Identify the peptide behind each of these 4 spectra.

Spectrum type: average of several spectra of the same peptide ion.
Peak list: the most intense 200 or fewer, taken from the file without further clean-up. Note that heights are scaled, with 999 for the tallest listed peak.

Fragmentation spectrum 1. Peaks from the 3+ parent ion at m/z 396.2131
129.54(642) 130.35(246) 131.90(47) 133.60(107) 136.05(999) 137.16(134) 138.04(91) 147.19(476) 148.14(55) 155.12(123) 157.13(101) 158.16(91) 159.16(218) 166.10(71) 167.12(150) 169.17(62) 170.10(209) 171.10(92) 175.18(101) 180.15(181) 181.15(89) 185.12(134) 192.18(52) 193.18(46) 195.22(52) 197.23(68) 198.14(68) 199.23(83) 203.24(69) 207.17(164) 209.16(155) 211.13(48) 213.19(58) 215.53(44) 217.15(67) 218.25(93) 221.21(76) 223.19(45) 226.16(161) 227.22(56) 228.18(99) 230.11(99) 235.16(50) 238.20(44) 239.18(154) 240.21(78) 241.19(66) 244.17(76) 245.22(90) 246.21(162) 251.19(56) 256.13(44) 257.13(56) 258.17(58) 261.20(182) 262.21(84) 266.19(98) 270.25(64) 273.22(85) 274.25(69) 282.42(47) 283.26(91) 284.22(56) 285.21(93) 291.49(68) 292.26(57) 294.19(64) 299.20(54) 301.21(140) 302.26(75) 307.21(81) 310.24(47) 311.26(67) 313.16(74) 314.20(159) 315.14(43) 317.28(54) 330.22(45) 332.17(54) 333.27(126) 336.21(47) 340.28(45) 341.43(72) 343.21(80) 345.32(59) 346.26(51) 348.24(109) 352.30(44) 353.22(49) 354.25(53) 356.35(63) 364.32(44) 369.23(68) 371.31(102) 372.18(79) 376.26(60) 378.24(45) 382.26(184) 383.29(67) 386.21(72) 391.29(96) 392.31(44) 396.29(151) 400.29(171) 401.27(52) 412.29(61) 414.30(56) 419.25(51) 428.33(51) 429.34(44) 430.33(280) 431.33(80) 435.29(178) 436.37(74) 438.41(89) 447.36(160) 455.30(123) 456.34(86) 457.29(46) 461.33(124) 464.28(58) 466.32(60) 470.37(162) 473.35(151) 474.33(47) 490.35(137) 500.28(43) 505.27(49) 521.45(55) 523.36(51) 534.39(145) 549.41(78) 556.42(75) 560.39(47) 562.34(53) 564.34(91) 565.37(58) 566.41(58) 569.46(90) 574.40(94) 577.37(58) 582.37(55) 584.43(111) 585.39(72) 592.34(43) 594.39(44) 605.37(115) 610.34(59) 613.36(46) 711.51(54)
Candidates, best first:
#1 LM[Oxidation]NTHLLSNK 0.90
Molecular formula: C50H87N15O16S
Cleavages seen: 5 of 9
Protein match: Cytochrome P450 71C3 (CYP71C3, P93703)
Location: 157-166
Peak labels:
y1 147.19
y2 or b2 261.20
b5^2 307.21
y3 348.24
y4 461.33
y5 574.40
b5 613.36
y6 711.51

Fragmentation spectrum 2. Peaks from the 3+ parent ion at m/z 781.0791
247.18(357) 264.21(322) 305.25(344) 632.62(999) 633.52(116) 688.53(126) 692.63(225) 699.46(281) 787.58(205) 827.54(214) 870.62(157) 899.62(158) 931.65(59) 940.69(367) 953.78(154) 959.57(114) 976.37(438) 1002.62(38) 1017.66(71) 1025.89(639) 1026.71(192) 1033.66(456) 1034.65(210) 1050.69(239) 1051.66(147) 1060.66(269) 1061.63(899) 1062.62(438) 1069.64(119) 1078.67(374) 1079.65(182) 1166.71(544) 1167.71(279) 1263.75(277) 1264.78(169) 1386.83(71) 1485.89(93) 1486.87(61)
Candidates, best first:
#1 QYVATRPVYPPELFDFIASK 0.90
Molecular formula: C112H165N25O30
Cleavages seen: 7 of 19
Peak labels:
a2 264.21
y3 305.25
y11^2 632.62
b12-H2O^2 692.63
y7 827.54
y16-H2O^2 931.65
y8 or y16^2 940.69
b16-H2O^2 953.78
y17^2 976.37
y18^2 1025.89
a9 1050.69
b9-H2O 1060.66
b9-NH3 1061.63
b9-NH3+i 1062.62
y9 1069.64
b9 1078.67
b9+i 1079.65
y10 1166.71
y10+i 1167.71
y11 1263.75
y11+i 1264.78

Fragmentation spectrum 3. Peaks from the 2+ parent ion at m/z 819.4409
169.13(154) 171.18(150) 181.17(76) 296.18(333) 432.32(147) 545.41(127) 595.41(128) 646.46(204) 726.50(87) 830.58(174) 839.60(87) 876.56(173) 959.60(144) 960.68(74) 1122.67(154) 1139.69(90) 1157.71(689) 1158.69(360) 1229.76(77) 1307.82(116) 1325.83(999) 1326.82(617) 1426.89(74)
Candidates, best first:
#1 NPTPAPTEALTLLN[Deamidated]GK 0.99
Molecular formula: C72H120N18O25
Cleavages seen: 8 of 15
Peak labels:
b3-NH3 296.18
y4 432.32
y5 545.41
y6 646.46
y8 830.58
y9 959.60
y9+i 960.68
y11-H2O 1139.69
y11 1157.71
y11+i 1158.69
y13-H2O 1307.82
y13 1325.83
y13+i 1326.82
y14 1426.89

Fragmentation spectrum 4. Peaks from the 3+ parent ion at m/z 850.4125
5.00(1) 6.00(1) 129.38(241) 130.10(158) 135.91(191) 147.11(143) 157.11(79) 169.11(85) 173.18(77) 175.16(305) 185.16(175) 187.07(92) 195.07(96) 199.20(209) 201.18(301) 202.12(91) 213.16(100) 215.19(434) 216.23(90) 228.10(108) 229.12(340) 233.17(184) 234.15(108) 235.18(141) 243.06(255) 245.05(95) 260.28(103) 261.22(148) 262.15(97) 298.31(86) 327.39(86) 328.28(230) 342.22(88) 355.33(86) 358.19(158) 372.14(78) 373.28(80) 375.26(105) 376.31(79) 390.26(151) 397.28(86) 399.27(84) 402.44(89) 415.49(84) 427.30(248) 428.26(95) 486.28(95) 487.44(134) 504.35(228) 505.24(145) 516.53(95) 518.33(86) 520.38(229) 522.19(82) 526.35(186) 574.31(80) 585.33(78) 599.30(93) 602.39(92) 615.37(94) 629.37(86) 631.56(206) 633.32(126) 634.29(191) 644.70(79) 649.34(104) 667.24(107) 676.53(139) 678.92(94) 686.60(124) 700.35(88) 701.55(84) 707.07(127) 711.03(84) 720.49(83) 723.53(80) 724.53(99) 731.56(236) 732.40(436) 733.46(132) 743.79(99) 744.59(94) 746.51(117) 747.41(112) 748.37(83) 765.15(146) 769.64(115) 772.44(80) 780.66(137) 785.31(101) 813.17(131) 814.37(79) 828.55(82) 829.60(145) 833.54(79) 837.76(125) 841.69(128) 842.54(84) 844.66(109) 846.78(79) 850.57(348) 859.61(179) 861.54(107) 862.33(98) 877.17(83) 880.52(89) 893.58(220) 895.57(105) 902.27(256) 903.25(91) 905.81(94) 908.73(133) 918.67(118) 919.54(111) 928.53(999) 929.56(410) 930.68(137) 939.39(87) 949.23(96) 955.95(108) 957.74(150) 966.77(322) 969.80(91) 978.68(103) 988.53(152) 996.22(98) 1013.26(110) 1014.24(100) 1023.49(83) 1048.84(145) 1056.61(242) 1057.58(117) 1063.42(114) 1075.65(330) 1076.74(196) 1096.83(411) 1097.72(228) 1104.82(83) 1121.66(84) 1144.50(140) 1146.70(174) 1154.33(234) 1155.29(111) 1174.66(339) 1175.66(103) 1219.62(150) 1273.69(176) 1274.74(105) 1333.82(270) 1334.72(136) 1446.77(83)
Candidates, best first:
#1 LEDPYEQDIINYKPVPDMVDR 0.99
Molecular formula: C113H173N27O38S
Cleavages seen: 12 of 20
Peak labels:
y1-H2O 157.11
y1 175.16
a2 215.19
b3 358.19
y3-NH3 372.14
a4 427.30
y4 520.38
y16^3 644.70
y6 732.40
y6+i 733.46
y13^2 780.66
y15^2 902.27
y8 928.53
y8+i 929.56
y16^2 966.77
y9 1056.61
y9+i 1057.58
y18^2 1096.83
y19^2 1154.33
y10 1219.62
y12 1446.77

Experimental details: Taxon: Zea mays. Fragmentation mode: HCD. Fragment tolerance: 0.5 m/z.